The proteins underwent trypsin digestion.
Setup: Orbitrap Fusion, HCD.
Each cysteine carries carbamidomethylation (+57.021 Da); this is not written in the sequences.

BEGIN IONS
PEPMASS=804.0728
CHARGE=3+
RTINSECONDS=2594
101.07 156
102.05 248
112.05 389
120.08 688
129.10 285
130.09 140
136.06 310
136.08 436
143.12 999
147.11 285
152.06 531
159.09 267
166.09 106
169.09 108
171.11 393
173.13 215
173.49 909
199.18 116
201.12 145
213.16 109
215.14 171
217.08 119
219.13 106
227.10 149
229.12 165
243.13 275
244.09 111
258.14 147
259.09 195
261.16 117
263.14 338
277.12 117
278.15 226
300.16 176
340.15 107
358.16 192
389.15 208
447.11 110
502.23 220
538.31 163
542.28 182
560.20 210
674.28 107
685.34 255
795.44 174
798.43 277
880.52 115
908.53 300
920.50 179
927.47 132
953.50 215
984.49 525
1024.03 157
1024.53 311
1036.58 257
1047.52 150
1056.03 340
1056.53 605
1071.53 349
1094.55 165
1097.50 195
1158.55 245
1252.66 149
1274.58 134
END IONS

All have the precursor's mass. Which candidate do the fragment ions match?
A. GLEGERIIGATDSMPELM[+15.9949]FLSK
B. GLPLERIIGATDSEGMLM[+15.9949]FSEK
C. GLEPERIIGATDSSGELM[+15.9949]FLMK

It's C: GLEPERIIGATDSSGELM[+15.9949]FLMK.

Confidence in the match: 99%
Annotated peaks: a2 (143.12), Imm-F (120.08), y19++ M+1 (1056.53), y8 (984.49), b2 (171.11), y9 (1071.53), y19++ (1056.03), y19-CH4SO++ M+1 (1024.53), b8 (908.53), y1-H2O (129.10), y1 (147.11), y6 (798.43), b10 (1036.58), y5 (685.34), Imm-E (102.05), y10 (1158.55), y2 (278.15), y8-CH4SO (920.50), b3 (300.16), b7 (795.44), y10-CH4SO (1094.55), y4 (538.31), y19-CH4SO++ (1024.03), y19-NH3++ (1047.52), b12 (1252.66), y1-NH3 (130.09), y7 (927.47), a8 (880.52)